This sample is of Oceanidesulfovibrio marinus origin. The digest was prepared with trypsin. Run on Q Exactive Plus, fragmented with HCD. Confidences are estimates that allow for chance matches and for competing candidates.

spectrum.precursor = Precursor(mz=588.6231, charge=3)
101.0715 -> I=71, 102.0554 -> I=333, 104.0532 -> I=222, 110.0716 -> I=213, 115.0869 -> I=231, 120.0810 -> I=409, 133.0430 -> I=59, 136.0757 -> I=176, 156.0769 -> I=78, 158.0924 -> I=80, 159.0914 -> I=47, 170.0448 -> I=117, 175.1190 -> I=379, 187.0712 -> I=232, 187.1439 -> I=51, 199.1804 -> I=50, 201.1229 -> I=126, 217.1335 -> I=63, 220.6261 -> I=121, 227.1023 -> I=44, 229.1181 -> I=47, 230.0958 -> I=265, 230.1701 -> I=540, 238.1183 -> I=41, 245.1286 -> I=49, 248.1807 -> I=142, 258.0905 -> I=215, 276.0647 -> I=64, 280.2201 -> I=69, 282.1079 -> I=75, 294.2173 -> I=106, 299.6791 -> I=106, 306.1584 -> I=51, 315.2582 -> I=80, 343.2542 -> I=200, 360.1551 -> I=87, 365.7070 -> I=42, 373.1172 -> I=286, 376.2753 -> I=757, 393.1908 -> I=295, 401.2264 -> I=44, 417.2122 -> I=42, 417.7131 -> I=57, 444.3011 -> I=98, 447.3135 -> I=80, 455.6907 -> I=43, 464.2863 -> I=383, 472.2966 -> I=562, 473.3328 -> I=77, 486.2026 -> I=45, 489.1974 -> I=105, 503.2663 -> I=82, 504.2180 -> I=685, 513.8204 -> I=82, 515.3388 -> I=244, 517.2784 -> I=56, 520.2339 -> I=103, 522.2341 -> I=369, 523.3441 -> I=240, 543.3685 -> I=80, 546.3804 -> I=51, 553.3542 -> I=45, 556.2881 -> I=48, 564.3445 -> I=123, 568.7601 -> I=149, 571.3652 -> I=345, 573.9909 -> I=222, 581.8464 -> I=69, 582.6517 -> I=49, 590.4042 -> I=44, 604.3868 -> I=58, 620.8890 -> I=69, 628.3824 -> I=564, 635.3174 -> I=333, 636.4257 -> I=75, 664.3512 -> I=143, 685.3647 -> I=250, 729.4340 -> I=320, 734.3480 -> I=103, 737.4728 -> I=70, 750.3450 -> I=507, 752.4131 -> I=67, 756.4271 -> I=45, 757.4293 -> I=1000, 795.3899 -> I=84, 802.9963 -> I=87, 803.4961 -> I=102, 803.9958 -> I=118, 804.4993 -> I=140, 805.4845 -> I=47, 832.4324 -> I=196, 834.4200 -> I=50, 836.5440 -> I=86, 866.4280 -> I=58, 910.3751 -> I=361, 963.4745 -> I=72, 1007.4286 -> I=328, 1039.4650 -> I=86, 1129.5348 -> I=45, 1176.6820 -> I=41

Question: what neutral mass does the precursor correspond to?
That works out to 1762.847 Da: (m/z − 1.00728) × 3.

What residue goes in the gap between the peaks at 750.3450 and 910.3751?
Subtraction gives 160.0301, which matches the residue mass of cysteine (C) with carbamidomethylation (160.0306).

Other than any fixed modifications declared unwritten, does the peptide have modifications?
Yes: a TMT 6/10/11-plex tag on the N-terminus and carbamidomethylation on C7.

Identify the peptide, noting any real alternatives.
(tmt)-IEVGEPC(cam)DIESMR (prob. 0.99)

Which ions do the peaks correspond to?
102.0554 is E immonium, 104.0532 is M immonium, 133.0430 is C(cam) immonium, 158.0924 is y1-NH3, 175.1190 is y1, 230.1701 is tag ion, 306.1584 is y2, 315.2582 is a1, 343.2542 is b1, 373.1172 is int(PC(cam)D), 393.1908 is y3, 444.3011 is a2, 455.6907 is y7(2+), 472.2966 is b2, 486.2026 is int(PC(cam)DI), 504.2180 is y8(2+), 522.2341 is y4, 543.3685 is a3, 553.3542 is b3-H2O, 571.3652 is b3, 628.3824 is b4, 635.3174 is y5, 729.4340 is a5, 750.3450 is y6, 757.4293 is b5, 910.3751 is y7, 1007.4286 is y8, 1129.5348 is b8

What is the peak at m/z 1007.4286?
The ion at m/z 1007.4286 is y8, corresponding to the last 8 residues (PCDIESMR), charge 1+.

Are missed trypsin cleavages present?
There are none.

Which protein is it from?
4Fe-4S ferredoxin (E8L03_19825, A0ABX6NKB0), residues 157 to 169; it is shared, with other genes numbering 1.

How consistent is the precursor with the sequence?
Theory gives m/z 588.6217; the error is then +2.4 ppm.